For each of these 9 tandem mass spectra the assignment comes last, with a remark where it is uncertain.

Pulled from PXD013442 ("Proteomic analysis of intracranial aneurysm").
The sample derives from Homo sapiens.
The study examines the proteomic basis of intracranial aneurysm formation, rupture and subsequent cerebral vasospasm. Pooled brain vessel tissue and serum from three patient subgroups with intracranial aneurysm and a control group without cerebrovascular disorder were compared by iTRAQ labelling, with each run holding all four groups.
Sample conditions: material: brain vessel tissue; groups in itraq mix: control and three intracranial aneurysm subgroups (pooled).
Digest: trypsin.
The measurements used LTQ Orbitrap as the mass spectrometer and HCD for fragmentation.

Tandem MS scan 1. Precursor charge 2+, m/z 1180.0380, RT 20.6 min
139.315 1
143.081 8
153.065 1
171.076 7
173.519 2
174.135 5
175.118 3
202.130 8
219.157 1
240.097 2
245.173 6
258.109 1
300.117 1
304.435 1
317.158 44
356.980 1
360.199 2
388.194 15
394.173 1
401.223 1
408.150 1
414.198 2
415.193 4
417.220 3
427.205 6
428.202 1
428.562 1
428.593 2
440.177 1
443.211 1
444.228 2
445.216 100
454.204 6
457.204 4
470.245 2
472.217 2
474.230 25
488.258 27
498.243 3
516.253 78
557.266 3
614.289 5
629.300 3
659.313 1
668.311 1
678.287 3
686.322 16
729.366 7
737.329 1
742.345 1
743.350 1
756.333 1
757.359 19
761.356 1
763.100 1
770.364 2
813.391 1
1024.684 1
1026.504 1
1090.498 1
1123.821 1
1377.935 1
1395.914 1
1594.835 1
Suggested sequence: [+144.1021]-GDAGAP[+15.9949]GAP[+15.9949]GSQGAP[+15.9949]GLQGM[+15.9949]P[+15.9949]GER - 40%; alternatively something else - 60%
Annotation:
139.315 1 ?
143.081 8 internal P[+15.9949]G-CO
153.065 1 ?
171.076 7 internal P[+15.9949]G
173.519 2 ?
174.135 5 a1
175.118 3 y1
202.130 8 b1
219.157 1 ?
240.097 2 internal P[+15.9949]GS-H2O
245.173 6 ?
258.109 1 internal P[+15.9949]GS
300.117 1 internal P[+15.9949]GE
304.435 1 ?
317.158 44 b2
356.980 1 ?
360.199 2 a3
388.194 15 b3
394.173 1 ?
401.223 1 ?
408.150 1 ?
414.198 2 ?
415.193 4 ?
417.220 3 a4
427.205 6 b4-H2O
428.202 1 ?
428.562 1 ?
428.593 2 ?
440.177 1 ?
443.211 1 ?
444.228 2 ?
445.216 100 b4
454.204 6 ?
457.204 4 y4-NH3
470.245 2 ?
472.217 2 ?
474.230 25 y4
488.258 27 a5
498.243 3 b5-H2O
516.253 78 b5
557.266 3 y5-CH4SO
614.289 5 y6-CH4SO
629.300 3 b6
659.313 1 ?
668.311 1 b7-H2O
678.287 3 y6
686.322 16 b7
729.366 7 a8
737.329 1 ?
742.345 1 y7-CH4SO
743.350 1 ?
756.333 1 ?
757.359 19 b8
761.356 1 ?
763.100 1 ?
770.364 2 ?
813.391 1 ?
1024.684 1 ?
1026.504 1 ?
1090.498 1 ?
1123.821 1 ?
1377.935 1 ?
1395.914 1 ?
1594.835 1 ?

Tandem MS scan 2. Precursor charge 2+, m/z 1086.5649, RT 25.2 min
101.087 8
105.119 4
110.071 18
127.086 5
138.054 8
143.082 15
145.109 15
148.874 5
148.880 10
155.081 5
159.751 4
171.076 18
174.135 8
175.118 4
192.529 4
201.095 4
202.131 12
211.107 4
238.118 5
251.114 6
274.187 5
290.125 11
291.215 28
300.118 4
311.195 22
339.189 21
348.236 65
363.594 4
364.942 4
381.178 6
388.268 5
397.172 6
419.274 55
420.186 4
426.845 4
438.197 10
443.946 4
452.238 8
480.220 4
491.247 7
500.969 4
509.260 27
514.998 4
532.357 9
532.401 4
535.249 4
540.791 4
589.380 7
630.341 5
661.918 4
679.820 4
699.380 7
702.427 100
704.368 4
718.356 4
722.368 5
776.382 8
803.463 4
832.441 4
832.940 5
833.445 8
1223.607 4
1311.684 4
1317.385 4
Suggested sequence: [+144.1021]-GHP[+15.9949]GPP[+15.9949]GPP[+15.9949]GEQGLP[+15.9949]GLAGK[+144.1021] - 65%; alternatively something else - 35%
Annotation:
101.087 8 ?
105.119 4 ?
110.071 18 immonium H
127.086 5 internal GP-CO
138.054 8 ?
143.082 15 internal P[+15.9949]G-CO
145.109 15 cleaved tag
148.874 5 ?
148.880 10 ?
155.081 5 internal GP
159.751 4 ?
171.076 18 internal P[+15.9949]G
174.135 8 a1
175.118 4 ?
192.529 4 ?
201.095 4 ?
202.131 12 b1
211.107 4 internal PP[+15.9949]
238.118 5 ?
251.114 6 internal HP[+15.9949]
274.187 5 y1-NH3
290.125 11 ?
291.215 28 y1
300.118 4 internal P[+15.9949]GE
311.195 22 a2
339.189 21 b2
348.236 65 y2
363.594 4 ?
364.942 4 ?
381.178 6 internal P[+15.9949]GPP[+15.9949]
388.268 5 ?
397.172 6 internal PP[+15.9949]GE
419.274 55 y3
420.186 4 ?
426.845 4 ?
438.197 10 internal P[+15.9949]GPP[+15.9949]G
443.946 4 ?
452.238 8 b3
480.220 4 ?
491.247 7 b4-H2O
500.969 4 ?
509.260 27 b4
514.998 4 ?
532.357 9 y4
532.401 4 ?
535.249 4 internal P[+15.9949]GPP[+15.9949]GP
540.791 4 ?
589.380 7 y5
630.341 5 ?
661.918 4 ?
679.820 4 ?
699.380 7 ?
702.427 100 y6
704.368 4 ?
718.356 4 ?
722.368 5 ?
776.382 8 b7
803.463 4 ?
832.441 4 y16++
832.940 5 y16++ isotope
833.445 8 y16++ 2nd isotope
1223.607 4 ?
1311.684 4 ?
1317.385 4 ?

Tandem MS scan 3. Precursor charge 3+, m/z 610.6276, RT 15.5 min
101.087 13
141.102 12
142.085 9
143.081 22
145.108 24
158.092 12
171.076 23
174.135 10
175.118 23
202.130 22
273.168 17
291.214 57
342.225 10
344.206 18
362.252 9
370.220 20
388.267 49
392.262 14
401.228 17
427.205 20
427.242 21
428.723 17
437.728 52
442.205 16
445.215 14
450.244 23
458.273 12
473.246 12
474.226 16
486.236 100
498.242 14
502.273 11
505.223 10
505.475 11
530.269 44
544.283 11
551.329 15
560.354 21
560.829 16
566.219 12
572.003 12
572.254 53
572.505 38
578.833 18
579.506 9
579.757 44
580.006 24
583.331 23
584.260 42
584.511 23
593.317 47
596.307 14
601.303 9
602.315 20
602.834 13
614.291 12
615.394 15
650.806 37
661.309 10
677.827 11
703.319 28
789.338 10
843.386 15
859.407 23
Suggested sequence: [+144.1021]-GAAGEP[+15.9949]GRDGVP[+15.9949]GGP[+15.9949]GMR - 65%; alternatively [+144.1021]-GAAGEP[+15.9949]GRDGVP[+15.9949]GGPGM[+15.9949]R - 10%; alternatively something else - 25%
Annotation for the leading candidate:
101.087 13 ?
141.102 12 ?
142.085 9 ?
143.081 22 ?
145.108 24 cleaved tag
158.092 12 y1-NH3
171.076 23 ?
174.135 10 a1
175.118 23 y1
202.130 22 b1
273.168 17 b2
291.214 57 ?
342.225 10 ?
344.206 18 b3
362.252 9 ?
370.220 20 ?
388.267 49 ?
392.262 14 ?
401.228 17 b4
427.205 20 ?
427.242 21 ?
428.723 17 b8++
437.728 52 ?
442.205 16 internal P[+15.9949]GRD
445.215 14 ?
450.244 23 ?
458.273 12 ?
473.246 12 ?
474.226 16 ?
486.236 100 b9++
498.242 14 ?
502.273 11 a5
505.223 10 ?
505.475 11 ?
530.269 44 b5
544.283 11 ?
551.329 15 ?
560.354 21 ?
560.829 16 ?
566.219 12 ?
572.003 12 ?
572.254 53 ?
572.505 38 ?
578.833 18 ?
579.506 9 ?
579.757 44 ?
580.006 24 ?
583.331 23 ?
584.260 42 ?
584.511 23 ?
593.317 47 ?
596.307 14 ?
601.303 9 ?
602.315 20 ?
602.834 13 ?
614.291 12 ?
615.394 15 ?
650.806 37 y13++
661.309 10 ?
677.827 11 b14++
703.319 28 y7
789.338 10 ?
843.386 15 ?
859.407 23 y9

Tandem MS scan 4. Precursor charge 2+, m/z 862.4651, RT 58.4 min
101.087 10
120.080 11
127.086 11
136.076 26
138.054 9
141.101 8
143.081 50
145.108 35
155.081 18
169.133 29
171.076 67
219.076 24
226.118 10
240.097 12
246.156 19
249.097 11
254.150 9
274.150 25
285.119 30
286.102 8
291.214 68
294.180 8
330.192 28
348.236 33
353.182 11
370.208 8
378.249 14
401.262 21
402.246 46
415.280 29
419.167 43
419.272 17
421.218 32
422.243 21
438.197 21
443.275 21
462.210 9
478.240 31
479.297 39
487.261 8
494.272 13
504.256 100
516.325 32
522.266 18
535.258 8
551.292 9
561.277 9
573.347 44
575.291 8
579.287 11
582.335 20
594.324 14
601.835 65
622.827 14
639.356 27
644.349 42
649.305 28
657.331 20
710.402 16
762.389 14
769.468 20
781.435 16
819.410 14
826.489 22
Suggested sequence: no reliable match

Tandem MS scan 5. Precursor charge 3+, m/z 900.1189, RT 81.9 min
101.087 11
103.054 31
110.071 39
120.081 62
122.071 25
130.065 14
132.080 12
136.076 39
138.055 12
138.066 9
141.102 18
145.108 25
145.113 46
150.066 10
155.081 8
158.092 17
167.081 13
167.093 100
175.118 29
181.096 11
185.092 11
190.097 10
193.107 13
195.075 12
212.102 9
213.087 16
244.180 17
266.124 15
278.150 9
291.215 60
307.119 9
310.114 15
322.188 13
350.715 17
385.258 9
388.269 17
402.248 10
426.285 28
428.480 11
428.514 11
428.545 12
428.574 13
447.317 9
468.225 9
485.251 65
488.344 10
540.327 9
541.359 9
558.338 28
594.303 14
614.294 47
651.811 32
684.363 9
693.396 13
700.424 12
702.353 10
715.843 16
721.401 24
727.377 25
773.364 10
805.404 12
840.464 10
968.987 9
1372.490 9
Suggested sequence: [+144.1021]-VVTNYNSAH[+57.0215]DQNSNLLIEYFR - 70%; alternatively something else - 30%
Annotation:
101.087 11 ?
103.054 31 ?
110.071 39 immonium H
120.081 62 immonium F
122.071 25 ?
130.065 14 ?
132.080 12 ?
136.076 39 immonium Y
138.055 12 ?
138.066 9 ?
141.102 18 ?
145.108 25 ?
145.113 46 ?
150.066 10 ?
155.081 8 ?
158.092 17 y1-NH3
167.081 13 ?
167.093 100 ?
175.118 29 y1
181.096 11 ?
185.092 11 ?
190.097 10 ?
193.107 13 ?
195.075 12 ?
212.102 9 ?
213.087 16 ?
244.180 17 b1
266.124 15 internal AH[+57.0215]
278.150 9 ?
291.215 60 ?
307.119 9 ?
310.114 15 internal H[+57.0215]D
322.188 13 y2
350.715 17 ?
385.258 9 ?
388.269 17 ?
402.248 10 ?
426.285 28 b3-H2O
428.480 11 ?
428.514 11 ?
428.545 12 ?
428.574 13 ?
447.317 9 ?
468.225 9 y3-NH3
485.251 65 y3
488.344 10 ?
540.327 9 b4-H2O
541.359 9 ?
558.338 28 b4
594.303 14 b9++
614.294 47 y4
651.811 32 b10++
684.363 9 ?
693.396 13 ?
700.424 12 ?
702.353 10 ?
715.843 16 b11++
721.401 24 b5
727.377 25 y5
773.364 10 ?
805.404 12 ?
840.464 10 y6
968.987 9 ?
1372.490 9 ?

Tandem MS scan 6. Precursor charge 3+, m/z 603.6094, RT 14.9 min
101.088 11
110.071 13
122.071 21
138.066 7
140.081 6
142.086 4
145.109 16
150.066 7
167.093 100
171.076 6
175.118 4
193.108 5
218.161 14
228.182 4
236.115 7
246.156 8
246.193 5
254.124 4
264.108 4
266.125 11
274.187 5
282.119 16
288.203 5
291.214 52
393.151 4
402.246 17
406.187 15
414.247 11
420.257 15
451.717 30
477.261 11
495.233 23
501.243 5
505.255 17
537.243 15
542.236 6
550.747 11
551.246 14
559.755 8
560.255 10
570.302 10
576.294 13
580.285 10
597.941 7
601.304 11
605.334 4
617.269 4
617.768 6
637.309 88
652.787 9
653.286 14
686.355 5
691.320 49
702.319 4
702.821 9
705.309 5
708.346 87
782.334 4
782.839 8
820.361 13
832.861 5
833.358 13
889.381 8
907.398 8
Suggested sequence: [+144.1021]-TC[+57.0215]VADESH[+57.0215]AGC[+57.0215]EK[+144.1021] - 90%
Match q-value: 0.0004; Protein match: Albumin (ALB, P02769)
Annotation:
101.088 11 ?
110.071 13 immonium H
122.071 21 ?
138.066 7 ?
140.081 6 ?
142.086 4 ?
145.109 16 cleaved tag
150.066 7 ?
167.093 100 ?
171.076 6 ?
175.118 4 ?
193.108 5 ?
218.161 14 a1
228.182 4 ?
236.115 7 ?
246.156 8 b1
246.193 5 ?
254.124 4 internal SH[+57.0215]-CO
264.108 4 internal SH[+57.0215]-H2O
266.125 11 internal H[+57.0215]A
274.187 5 y1-NH3
282.119 16 internal SH[+57.0215]
288.203 5 ?
291.214 52 y1
393.151 4 ?
402.246 17 y2-H2O
406.187 15 b2
414.247 11 ?
420.257 15 y2
451.717 30 y6++
477.261 11 a3
495.233 23 y7++
501.243 5 ?
505.255 17 b3
537.243 15 ?
542.236 6 b8-H2O++
550.747 11 y8-H2O++
551.246 14 b8++
559.755 8 y8++
560.255 10 y8++ isotope
570.302 10 ?
576.294 13 b4
580.285 10 y3
597.941 7 ?
601.304 11 ?
605.334 4 ?
617.269 4 y9++
617.768 6 ?
637.309 88 y4
652.787 9 y10++
653.286 14 y10++ isotope
686.355 5 ?
691.320 49 b5
702.319 4 y11++
702.821 9 ?
705.309 5 ?
708.346 87 y5
782.334 4 y12++
782.839 8 y12++ isotope
820.361 13 b6
832.861 5 ?
833.358 13 ?
889.381 8 b7-H2O
907.398 8 b7

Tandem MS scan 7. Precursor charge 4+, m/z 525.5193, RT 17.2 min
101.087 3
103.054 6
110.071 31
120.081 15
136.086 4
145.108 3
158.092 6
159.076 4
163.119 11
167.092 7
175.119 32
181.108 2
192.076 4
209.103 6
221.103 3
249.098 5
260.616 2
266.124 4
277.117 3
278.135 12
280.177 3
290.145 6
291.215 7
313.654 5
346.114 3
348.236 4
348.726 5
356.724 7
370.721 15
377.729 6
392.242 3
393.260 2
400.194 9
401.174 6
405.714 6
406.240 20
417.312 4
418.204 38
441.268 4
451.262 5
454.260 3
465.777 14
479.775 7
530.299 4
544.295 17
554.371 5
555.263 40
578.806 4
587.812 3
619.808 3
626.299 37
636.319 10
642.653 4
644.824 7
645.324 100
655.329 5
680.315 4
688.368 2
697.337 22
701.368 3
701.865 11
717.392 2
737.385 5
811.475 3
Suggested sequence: [+144.1021]-K[+144.1021]HE[+57.0215]AFESDLAAHQDR - 45%; alternatively [+144.1021]-K[+144.1021]H[+57.0215]EAFESDLAAHQDR - 30%; alternatively something else - 25%
Annotation for the leading candidate:
101.087 3 ?
103.054 6 ?
110.071 31 immonium H
120.081 15 immonium F
136.086 4 ?
145.108 3 cleaved tag
158.092 6 y1-NH3
159.076 4 ?
163.119 11 ?
167.092 7 ?
175.119 32 y1
181.108 2 internal AH-CO
192.076 4 ?
209.103 6 internal AH
221.103 3 ?
249.098 5 ?
260.616 2 ?
266.124 4 internal HQ
277.117 3 internal FE
278.135 12 y4++
280.177 3 ?
290.145 6 y2
291.215 7 ?
313.654 5 y5++
346.114 3 ?
348.236 4 ?
348.726 5 ?
356.724 7 ?
370.721 15 b3++
377.729 6 ?
392.242 3 ?
393.260 2 ?
400.194 9 y3-H2O
401.174 6 y3-NH3
405.714 6 y7++
406.240 20 b4++
417.312 4 b1
418.204 38 y3
441.268 4 ?
451.262 5 ?
454.260 3 ?
465.777 14 ?
479.775 7 b5++
530.299 4 ?
544.295 17 b6++
554.371 5 b2
555.263 40 y4
578.806 4 b7-H2O++
587.812 3 b7++
619.808 3 ?
626.299 37 y5
636.319 10 b8-H2O++
642.653 4 ?
644.824 7 ?
645.324 100 b8++
655.329 5 ?
680.315 4 y12++
688.368 2 ?
697.337 22 y6
701.368 3 ?
701.865 11 b9++
717.392 2 ?
737.385 5 b10++
811.475 3 b4

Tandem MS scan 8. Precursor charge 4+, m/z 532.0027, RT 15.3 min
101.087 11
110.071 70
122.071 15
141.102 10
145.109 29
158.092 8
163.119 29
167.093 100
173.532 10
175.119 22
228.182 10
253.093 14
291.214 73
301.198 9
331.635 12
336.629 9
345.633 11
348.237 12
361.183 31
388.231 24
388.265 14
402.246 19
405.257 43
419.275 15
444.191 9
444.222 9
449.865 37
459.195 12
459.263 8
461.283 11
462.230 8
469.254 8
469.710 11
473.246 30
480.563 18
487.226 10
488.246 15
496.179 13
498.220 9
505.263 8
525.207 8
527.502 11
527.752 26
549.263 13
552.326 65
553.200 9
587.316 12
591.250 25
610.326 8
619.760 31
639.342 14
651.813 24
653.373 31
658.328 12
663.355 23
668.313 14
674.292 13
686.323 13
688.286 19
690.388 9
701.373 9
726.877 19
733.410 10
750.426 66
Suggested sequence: [+144.1021]-TDTSHHDQDH[+57.0215]PTFNK[+144.1021] - 45%; alternatively [+144.1021]-TDTSHH[+57.0215]DQDHPTFNK[+144.1021] - 20%; alternatively something else - 35%
Annotation for the leading candidate:
101.087 11 ?
110.071 70 immonium H
122.071 15 ?
141.102 10 ?
145.109 29 cleaved tag
158.092 8 ?
163.119 29 ?
167.093 100 ?
173.532 10 ?
175.119 22 ?
228.182 10 ?
253.093 14 internal HD
291.214 73 y1
301.198 9 ?
331.635 12 ?
336.629 9 ?
345.633 11 ?
348.237 12 ?
361.183 31 b2
388.231 24 y2-NH3
388.265 14 ?
402.246 19 ?
405.257 43 y2
419.275 15 ?
444.191 9 ?
444.222 9 b3-H2O
449.865 37 ?
459.195 12 b10+++
459.263 8 ?
461.283 11 ?
462.230 8 b3
469.254 8 ?
469.710 11 b7++
473.246 30 ?
480.563 18 y10+++
487.226 10 ?
488.246 15 ?
496.179 13 internal HDQD
498.220 9 ?
505.263 8 ?
525.207 8 ?
527.502 11 precursor-H2O++++
527.752 26 precursor-NH3++++
549.263 13 b4
552.326 65 y3
553.200 9 internal DQDH[+57.0215]
587.316 12 ?
591.250 25 b9++
610.326 8 ?
619.760 31 ?
639.342 14 ?
651.813 24 y9++
653.373 31 y4
658.328 12 a5
663.355 23 ?
668.313 14 b5-H2O
674.292 13 ?
686.323 13 b5
688.286 19 b10++
690.388 9 ?
701.373 9 ?
726.877 19 ?
733.410 10 ?
750.426 66 y5

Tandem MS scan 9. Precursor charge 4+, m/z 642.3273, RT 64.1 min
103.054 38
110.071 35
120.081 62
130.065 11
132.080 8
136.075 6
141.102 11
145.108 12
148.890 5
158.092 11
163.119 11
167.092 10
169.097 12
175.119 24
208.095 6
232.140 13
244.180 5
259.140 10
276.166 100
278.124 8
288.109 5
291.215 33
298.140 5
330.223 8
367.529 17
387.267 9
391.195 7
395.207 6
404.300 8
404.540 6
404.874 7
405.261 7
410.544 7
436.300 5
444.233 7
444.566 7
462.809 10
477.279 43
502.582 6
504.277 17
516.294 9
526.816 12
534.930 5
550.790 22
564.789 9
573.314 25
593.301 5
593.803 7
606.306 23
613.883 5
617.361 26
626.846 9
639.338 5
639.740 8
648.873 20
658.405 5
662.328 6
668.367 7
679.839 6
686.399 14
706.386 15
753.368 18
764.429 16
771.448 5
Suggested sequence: [+144.1021]-VSGQGLHE[-18.0106]GHTFEPAEFIIDTR - 70%; alternatively [+144.1021]-VSGQGLHEGHTFE[-18.0106]PAEFIIDTR - 10%; alternatively something else - 20%
Annotation for the leading candidate:
103.054 38 ?
110.071 35 immonium H
120.081 62 immonium F
130.065 11 ?
132.080 8 ?
136.075 6 ?
141.102 11 internal PA-CO
145.108 12 cleaved tag
148.890 5 ?
158.092 11 y1-NH3
163.119 11 ?
167.092 10 ?
169.097 12 internal PA
175.119 24 y1
208.095 6 ?
232.140 13 ?
244.180 5 b1
259.140 10 y2-NH3
276.166 100 y2
278.124 8 ?
288.109 5 ?
291.215 33 ?
298.140 5 internal EPA
330.223 8 ?
367.529 17 ?
387.267 9 ?
391.195 7 y3
395.207 6 ?
404.300 8 ?
404.540 6 ?
404.874 7 ?
405.261 7 ?
410.544 7 b11+++
436.300 5 ?
444.233 7 ?
444.566 7 ?
462.809 10 ?
477.279 43 ?
502.582 6 b13+++
504.277 17 y4
516.294 9 b4
526.816 12 ?
534.930 5 b14+++
550.790 22 ?
564.789 9 b10++
573.314 25 b5
593.301 5 ?
593.803 7 ?
606.306 23 b11-H2O++
613.883 5 ?
617.361 26 y5
626.846 9 ?
639.338 5 ?
639.740 8 ?
648.873 20 ?
658.405 5 a6
662.328 6 ?
668.367 7 ?
679.839 6 b12-H2O++
686.399 14 b6
706.386 15 ?
753.368 18 b13++
764.429 16 y6
771.448 5 ?